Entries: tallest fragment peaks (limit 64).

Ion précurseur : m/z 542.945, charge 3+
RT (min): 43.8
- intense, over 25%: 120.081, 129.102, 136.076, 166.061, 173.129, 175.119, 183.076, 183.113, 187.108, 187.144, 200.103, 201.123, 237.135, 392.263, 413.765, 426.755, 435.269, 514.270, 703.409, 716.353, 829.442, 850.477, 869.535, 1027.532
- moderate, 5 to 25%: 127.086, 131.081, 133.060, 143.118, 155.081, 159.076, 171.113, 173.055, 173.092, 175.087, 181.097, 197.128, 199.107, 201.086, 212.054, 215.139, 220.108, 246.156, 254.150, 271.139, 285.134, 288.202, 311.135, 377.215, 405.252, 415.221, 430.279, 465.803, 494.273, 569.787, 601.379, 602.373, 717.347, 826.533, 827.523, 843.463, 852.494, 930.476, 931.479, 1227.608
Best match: LSAQAEPTIW[Oxidation]HTTR
Match confidence: likely
Alternative assignments: LSAQAEPTIWH[Oxidation]TTR (long shot)
The peaks do not settle the modification site.
Assignments, taking the likeliest candidate: 175.119 (y1 +R) | 377.215 (y3 +TT) | 514.270 (y4 +H) | 716.353 (y5 +W[Oxidation]) | 829.442 (y6 +I) | 415.221 (y6++) | 930.476 (y7 +T) | 1027.532 (y8 +P) | 1227.608 (y10 +AE) | 201.123 (b2 +LS) | 569.787 (y9-H2O++) | 183.113 (b2-H2O) | 254.150 (b3-H2O) | 173.129 (a2) | 271.139 (int AQA) | 931.479 (y7 M+1)

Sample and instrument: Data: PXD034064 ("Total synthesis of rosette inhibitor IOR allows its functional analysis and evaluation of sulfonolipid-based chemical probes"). Protein cleavage by trypsin.